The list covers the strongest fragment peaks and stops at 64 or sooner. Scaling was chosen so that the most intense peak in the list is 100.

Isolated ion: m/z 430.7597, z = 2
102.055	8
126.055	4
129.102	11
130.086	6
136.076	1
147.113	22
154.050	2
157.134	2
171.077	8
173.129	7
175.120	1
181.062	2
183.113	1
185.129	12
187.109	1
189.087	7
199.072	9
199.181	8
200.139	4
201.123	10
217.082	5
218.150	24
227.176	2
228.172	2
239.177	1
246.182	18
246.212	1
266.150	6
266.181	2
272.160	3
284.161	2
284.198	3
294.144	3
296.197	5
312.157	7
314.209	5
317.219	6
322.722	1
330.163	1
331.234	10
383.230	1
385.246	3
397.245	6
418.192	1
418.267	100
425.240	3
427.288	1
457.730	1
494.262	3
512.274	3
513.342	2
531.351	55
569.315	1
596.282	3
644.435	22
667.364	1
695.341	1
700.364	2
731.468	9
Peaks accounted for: 147.113: y1 +K, 218.150: y2 +A, 331.234: y3 +L, 418.267: y4 +S, 531.351: y5 +I, 266.181: y5^2, 644.435: y6 +L, 322.722: y6^2, 731.468: y7 +S, 217.082: b2 +ES, 330.163: b3 +L, 129.102: y1-18, 130.086: y1-17, 200.139: y2-18, 201.123: y2-17, 314.209: y3-17, 513.342: y5-18, 199.072: b2-18, 312.157: b3-18, 425.240: b4-18, 512.274: b5-18, 102.055: a1, 189.087: a2, 157.134: LA-28 internal, 185.129: LA internal, 199.181: LI-28 internal, 227.176: LI internal, 272.160: SLA internal, 385.246: ISLA internal
Suggested sequence: ESLISLAK
Estimated confidence: 0.99
Elemental formula: C38H69N9O13 | Calculated mass: 859.5015 Da | Precursor error: +3.9 ppm | Matched intensity: 78% | Cleavages seen: 7 of 7 | Species: Methanococcus maripaludis | Measured neutral mass: 859.505 Da

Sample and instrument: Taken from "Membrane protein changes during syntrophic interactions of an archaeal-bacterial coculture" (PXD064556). Species in the dataset: Nitratidesulfovibrio vulgaris str. Hildenborough and Methanococcus maripaludis S2. Recorded for this sample: treatment: monoculture; material: whole cells; medium: CCMA medium, anaerobic, 37 °C; time: stationary phase. Digestion protease: trypsin. Mass spectrometer: Orbitrap Exploris 480. Fragmentation method: HCD.